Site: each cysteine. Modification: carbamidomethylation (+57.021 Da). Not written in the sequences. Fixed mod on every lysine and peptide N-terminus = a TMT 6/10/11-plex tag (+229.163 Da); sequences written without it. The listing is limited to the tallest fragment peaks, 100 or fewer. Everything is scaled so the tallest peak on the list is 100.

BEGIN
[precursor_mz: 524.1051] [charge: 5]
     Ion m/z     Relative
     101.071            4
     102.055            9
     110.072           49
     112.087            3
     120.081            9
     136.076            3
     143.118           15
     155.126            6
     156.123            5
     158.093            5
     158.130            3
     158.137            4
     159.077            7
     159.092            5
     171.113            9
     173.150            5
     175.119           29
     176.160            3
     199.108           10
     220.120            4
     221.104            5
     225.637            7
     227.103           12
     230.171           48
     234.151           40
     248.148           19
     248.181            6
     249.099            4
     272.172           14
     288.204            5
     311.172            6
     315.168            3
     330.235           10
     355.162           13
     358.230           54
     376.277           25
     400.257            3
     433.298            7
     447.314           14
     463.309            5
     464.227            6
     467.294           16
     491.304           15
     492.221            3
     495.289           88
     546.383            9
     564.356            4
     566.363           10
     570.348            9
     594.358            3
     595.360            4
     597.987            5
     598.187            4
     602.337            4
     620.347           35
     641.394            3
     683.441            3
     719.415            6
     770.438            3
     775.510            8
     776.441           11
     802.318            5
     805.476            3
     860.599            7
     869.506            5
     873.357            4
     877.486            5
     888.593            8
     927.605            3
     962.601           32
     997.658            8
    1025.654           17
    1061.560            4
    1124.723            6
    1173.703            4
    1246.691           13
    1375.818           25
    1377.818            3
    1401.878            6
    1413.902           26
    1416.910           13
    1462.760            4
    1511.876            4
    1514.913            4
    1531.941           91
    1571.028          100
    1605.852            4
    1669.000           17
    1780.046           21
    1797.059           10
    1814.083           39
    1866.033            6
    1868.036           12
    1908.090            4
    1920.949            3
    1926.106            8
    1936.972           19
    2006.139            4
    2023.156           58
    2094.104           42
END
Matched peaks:
* 175.119 = y1 +R
* 962.601 = y6
* 1531.941 = y9 +PKD
* 1669.000 = y10 +H
* 1797.059 = y11 +Q
* 1926.106 = y12 +E
* 2023.156 = y13 +P
* 358.230 = b1 +Q
* 495.289 = b2 +H
* 248.148 = b2++
* 594.358 = b3 +V
* 158.093 = y1-NH3
* 1514.913 = y9-NH3
* 1780.046 = y11-NH3
* 1908.090 = y12-H2O
* 2006.139 = y13-NH3
* 330.235 = a1
* 467.294 = a2
* 566.363 = a3
* 355.162 = internal PEQ
* 492.221 = internal PEQH
* 570.348 = internal PKD
* 927.605 = internal PKDK
* 101.071 = Imm-Q
* 102.055 = Imm-E
* 110.072 = Imm-H
* 112.087 = Imm-R-NH3
* 120.081 = Imm-F
* 230.171 = tag ion
Possible sequences:
#1 QHVPEQHPKDKPSFVR [0.99]
Chemical formula: C110[13C]12H193N30[15N]3O30
Precursor error: -0.5 ppm
Bonds covered: 9 of 15
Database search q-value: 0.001
From protein: Protein unc-45 homolog A (UNC45A, Q9H3U1)
Observed mass: 2615.489 Da

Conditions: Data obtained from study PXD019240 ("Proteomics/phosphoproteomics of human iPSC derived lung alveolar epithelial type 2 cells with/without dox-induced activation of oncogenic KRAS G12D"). The sample was prepared from Homo sapiens. Sample conditions: strain: iPSC line with NKX2-1 GFP and SFTPC tdTomato reporters; material: iPSC-derived alveolar epithelial type 2 cells; genotype: doxycycline-inducible KRAS G12D in AAVS1; extract: whole proteome; tmt mix: doxycycline vs vehicle. Proteins were subjected to digestion with trypsin. The instrument in this experiment was Q Exactive HF-X. Where isotope peaks gave a fragment's charge, it was converted to its singly charged m/z.